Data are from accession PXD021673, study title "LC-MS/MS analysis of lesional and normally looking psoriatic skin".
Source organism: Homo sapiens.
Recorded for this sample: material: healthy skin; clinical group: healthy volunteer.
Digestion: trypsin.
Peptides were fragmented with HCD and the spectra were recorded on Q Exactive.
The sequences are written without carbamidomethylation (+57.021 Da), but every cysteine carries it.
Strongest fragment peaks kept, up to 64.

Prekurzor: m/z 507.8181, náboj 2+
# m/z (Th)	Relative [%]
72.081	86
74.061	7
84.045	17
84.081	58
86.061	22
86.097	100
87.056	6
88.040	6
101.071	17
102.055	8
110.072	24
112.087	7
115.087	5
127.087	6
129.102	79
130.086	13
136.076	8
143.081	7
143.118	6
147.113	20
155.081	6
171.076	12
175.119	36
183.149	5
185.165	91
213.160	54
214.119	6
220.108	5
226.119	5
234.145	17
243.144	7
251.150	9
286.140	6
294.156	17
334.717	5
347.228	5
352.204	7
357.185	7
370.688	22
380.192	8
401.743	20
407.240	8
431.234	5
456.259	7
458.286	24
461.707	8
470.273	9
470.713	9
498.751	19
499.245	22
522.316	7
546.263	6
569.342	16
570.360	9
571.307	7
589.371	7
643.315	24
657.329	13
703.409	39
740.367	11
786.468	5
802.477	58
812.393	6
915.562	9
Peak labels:
147.113	y1 +K
234.145	y2 +S
347.228	y3 +I
589.371	y5 +NK
703.409	y6 +N
352.204	y6^2+
802.477	y7 +V
401.743	y7^2+
915.562	y8 +L
458.286	y8^2+
213.160	b2 +VL
129.102	y1-H2O
130.086	y1-NH3
185.165	a2
214.119	VN internal
243.144	NK internal
357.185	NNK internal
456.259	VNNK internal
470.273	NNKI internal
72.081	V immonium
84.081	K-NH3 immonium
86.097	L/I immonium
87.056	N immonium
Candidate: VLVNNKISK
Chance of being right: 0.99
Not ruled out: none
Elemental formula: C45H83N13O13
Theoretical neutral mass: 1013.6233 Da
Precursor error: -1.7 ppm
Intensity explained: 62%
Bond coverage: 7 of 8
Protein: Biglycan (BGN, P21810)
Taxon: Homo sapiens
Precursor neutral mass: 1013.622 Da
Termini: one end was not made by the enzyme
Order not shown by the fragments: N5-K6